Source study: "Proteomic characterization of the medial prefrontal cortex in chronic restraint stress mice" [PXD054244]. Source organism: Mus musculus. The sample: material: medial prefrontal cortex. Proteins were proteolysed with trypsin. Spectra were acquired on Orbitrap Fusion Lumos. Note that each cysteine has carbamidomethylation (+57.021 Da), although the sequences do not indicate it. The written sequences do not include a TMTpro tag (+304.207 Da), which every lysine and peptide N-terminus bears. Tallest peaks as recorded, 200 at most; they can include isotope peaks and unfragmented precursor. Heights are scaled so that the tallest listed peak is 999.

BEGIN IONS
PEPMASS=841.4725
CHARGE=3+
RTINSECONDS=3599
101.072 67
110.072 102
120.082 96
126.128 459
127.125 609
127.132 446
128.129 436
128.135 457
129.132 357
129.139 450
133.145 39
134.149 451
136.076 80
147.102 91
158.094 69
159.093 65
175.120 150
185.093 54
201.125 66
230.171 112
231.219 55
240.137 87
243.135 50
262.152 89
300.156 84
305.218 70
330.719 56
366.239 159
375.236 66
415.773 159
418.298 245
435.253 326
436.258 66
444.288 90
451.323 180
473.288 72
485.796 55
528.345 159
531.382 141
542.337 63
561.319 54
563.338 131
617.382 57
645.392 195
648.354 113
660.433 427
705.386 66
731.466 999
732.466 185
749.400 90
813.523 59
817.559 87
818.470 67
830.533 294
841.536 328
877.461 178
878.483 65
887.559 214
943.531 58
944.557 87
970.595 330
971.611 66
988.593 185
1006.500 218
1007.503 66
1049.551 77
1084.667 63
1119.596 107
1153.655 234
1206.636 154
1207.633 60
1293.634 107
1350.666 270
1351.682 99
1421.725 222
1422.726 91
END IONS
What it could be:
1. ILEAVGTIAGSSLEQTSWLSR, 0.90
Modifications: only the fixed ones
Elemental formula: C105[13C]7H185N27[15N]2O36
Mass error: +9.7 ppm
Share of listed intensity explained: 71%
Backbone bonds with an ion: 20 of 20
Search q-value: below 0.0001
Precursor neutral mass: 2521.396 Da
Marked peaks: 175.120 y(1) +R, 262.152 y(2) +S, 375.236 y(3) +L, 561.319 y(4) +W, 648.354 y(5) +S, 749.400 y(6) +T, 877.461 y(7) +Q, 1006.500 y(8) +E, 1119.596 y(9) +L, 1206.636 y(10) +S, 1293.634 y(11) +S, 1350.666 y(12) +G, 1421.725 y(13) +A, 418.298 b(1) +I, 531.382 b(2) +L, 660.433 b(3) +E, 731.466 b(4) +A, 830.533 b(5) +V, 887.559 b(6) +G, 988.593 b(7) +T, 158.094 y(1)-NH3, 970.595 b(7)-H2O, 201.125 SL internal, 243.135 LE internal, 300.156 EAV internal, 101.072 immonium Q, 159.093 immonium W, 305.218 tag ion, 126.128 reporter ion, 127.125 reporter ion, 127.132 reporter ion, 128.129 reporter ion, 128.135 reporter ion, 129.132 reporter ion, 129.139 reporter ion, 133.145 reporter ion, 134.149 reporter ion, 732.466 b(4) isotope, 1007.503 y(8) isotope, 1207.633 y(10) isotope, 1422.726 y(13) isotope